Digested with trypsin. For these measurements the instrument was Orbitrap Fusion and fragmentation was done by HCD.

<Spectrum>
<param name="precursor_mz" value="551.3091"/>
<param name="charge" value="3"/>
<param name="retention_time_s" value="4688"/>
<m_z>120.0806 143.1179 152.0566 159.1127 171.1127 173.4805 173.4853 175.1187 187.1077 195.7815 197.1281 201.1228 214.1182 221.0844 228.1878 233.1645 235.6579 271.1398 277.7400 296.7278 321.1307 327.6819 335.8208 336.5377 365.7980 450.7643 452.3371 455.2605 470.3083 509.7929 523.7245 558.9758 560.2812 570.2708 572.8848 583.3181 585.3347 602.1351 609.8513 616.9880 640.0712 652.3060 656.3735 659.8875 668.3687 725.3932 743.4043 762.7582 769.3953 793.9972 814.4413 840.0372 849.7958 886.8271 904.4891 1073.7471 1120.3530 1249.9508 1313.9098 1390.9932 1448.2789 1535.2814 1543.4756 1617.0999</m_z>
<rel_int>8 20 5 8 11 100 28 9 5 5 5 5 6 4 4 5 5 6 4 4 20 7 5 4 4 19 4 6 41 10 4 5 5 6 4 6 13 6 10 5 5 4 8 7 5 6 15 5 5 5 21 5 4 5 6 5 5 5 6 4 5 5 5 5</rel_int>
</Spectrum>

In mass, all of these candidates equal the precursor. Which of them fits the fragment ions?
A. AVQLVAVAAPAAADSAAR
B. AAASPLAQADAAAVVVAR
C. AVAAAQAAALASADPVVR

It is C, AVAAAQAAALASADPVVR. Matched ions (b and y): 2 for A, 2 for B and 10 for C.

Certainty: confident, 99%
Peak annotations: [(143.1179, "a2"), (171.1127, "b2"), (175.1187, "y1"), (214.1182, "int. AAA"), (235.6579, "y4(2+)"), (271.1398, "int. AAQ"), (455.2605, "y9-H2O(2+)"), (470.3083, "y4"), (583.3181, "b7"), (585.3347, "y5"), (656.3735, "y6"), (725.3932, "b9"), (743.4043, "y7"), (814.4413, "y8")]